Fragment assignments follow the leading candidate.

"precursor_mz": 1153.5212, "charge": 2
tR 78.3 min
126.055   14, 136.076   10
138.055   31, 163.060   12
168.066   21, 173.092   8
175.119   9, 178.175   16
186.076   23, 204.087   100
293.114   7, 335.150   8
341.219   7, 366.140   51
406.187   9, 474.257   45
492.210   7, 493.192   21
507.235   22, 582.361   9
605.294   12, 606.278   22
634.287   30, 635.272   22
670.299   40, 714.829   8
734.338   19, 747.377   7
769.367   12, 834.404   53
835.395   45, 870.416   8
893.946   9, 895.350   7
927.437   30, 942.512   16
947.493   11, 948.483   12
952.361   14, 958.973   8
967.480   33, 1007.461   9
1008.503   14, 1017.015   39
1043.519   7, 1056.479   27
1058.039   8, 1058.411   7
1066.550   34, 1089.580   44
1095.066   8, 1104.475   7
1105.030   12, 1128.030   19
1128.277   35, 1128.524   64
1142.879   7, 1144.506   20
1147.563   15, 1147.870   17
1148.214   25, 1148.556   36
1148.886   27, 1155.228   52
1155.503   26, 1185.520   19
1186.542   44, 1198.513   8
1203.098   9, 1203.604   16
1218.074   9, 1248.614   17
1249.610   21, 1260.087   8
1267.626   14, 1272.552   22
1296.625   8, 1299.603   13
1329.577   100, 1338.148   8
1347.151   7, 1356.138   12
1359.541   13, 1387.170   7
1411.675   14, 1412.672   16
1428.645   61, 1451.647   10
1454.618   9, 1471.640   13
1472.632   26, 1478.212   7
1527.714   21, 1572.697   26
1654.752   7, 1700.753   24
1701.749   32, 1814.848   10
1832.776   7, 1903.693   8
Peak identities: 834.404 = y_7, 474.257 = y_4, 1701.749 = y_14 13C, 634.287 = y_5, 1472.632 = b_12, 1700.753 = y_14, 606.278 = b_5, 1249.610 = y_11 13C, 493.192 = b_4, 1144.506 = p-H2O^2+, 1248.614 = y_11, 1412.672 = y_12 13C, 1147.563 = y_10, 1411.675 = y_12, 1359.541 = b_11, 947.493 = y_8, 136.076 = Imm-Y, 1007.461 = y_17^2+, 1454.618 = b_12-H2O, 1832.776 = b_15, 895.350 = b_7, 747.377 = y_6, 293.114 = b_2, 1058.411 = b_8
Candidate sequences:
  YEQ[+0.9840]AIQ[+0.9840]C[+57.0215]YTEAISLC[+57.0215]PTEK - fair, 70%
Measured neutral mass: 2305.028 Da

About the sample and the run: Proteolysis: trypsin. Acquisition details: instrument Orbitrap Fusion Lumos, fragmentation HCD.